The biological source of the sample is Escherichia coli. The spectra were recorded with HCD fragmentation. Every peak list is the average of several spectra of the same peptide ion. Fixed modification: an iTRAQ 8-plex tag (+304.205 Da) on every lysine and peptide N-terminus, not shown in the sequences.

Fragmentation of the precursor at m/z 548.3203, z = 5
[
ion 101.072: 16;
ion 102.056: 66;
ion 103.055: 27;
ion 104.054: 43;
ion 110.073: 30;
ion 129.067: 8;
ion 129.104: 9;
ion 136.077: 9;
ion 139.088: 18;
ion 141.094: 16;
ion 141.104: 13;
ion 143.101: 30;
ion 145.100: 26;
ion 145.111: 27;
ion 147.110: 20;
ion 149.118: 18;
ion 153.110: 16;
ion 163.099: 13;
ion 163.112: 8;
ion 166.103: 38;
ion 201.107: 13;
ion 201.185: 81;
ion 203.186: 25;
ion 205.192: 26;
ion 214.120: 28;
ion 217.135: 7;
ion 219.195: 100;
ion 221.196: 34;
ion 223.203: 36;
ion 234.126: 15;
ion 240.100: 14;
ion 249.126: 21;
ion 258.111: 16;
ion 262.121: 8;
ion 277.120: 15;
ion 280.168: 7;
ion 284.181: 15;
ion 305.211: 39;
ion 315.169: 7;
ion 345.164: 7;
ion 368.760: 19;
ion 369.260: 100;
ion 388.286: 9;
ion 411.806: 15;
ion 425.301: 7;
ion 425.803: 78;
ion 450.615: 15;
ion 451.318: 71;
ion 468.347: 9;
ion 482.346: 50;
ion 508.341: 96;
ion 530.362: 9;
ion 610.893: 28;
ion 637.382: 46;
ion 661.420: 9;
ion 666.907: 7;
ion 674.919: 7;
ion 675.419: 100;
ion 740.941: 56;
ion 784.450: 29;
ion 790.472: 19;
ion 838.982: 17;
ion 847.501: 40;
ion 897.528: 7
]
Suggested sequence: KLLEQEMVNFLFEGK
Conf.: very high, 99%
PTMs: only the fixed ones
Molecular formula: C105[13C]21H205N28[15N]3O33S
Calculated mass: 2736.5652 Da
Cleavages seen: 13 of 14
Protein match: Probable Fe(2+)-trafficking protein (yggX, P0A8P3)
Species: Escherichia coli
Fragment annotation:
369.260  b1²⁺
675.419  b6²⁺
508.341  y2
425.803  b2²⁺
451.318  y1
102.056  E immonium
740.941  b7²⁺
482.346  b3²⁺
637.382  y3
104.054  M immonium
847.501  b9²⁺
305.211  intact tag
784.450  y4
610.893  b5²⁺
214.120  internal VN
249.126  internal FE-CO
790.472  b8²⁺
838.982  b9-NH3²⁺
258.111  internal EQ
101.072  Q immonium
234.126  internal NF-CO
277.120  internal FE
240.100  internal EQ-H2O
262.121  internal NF
666.907  b6-NH3²⁺
897.528  y5
345.164  internal MVN